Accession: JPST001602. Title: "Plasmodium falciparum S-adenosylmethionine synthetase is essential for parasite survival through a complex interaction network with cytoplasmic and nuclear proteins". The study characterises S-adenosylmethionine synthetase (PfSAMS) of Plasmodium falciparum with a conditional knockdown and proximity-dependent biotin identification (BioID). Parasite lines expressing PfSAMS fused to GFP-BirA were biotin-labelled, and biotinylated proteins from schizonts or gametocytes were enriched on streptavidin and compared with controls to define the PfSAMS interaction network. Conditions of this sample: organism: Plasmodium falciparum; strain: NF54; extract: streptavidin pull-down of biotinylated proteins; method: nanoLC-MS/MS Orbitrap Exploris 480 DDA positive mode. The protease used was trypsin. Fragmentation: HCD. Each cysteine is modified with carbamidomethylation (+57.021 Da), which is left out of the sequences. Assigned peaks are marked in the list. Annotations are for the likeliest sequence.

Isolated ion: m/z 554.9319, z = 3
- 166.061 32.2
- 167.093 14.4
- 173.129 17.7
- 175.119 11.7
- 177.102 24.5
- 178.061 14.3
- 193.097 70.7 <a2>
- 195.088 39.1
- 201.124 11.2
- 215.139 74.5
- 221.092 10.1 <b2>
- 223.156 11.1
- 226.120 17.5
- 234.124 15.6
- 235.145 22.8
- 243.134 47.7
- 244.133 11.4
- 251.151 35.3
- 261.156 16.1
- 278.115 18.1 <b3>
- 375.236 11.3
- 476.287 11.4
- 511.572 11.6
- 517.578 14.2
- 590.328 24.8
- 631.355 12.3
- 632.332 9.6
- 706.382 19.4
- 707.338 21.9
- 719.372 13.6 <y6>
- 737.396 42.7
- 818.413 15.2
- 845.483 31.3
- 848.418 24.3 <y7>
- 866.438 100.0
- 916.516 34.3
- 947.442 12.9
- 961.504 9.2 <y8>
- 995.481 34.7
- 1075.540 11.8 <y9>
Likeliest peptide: GYGFYNIENDTNKK (90%)
Mods: none
Elemental formula: C74H107N19O25
Precursor error: +3.2 ppm
Explained intensity: 16%
Bonds covered: 6 of 13
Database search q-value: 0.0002
Neutral mass: 1661.774 Da
Stretches of unproven order: G1-Y2, F4-Y5, N9-K14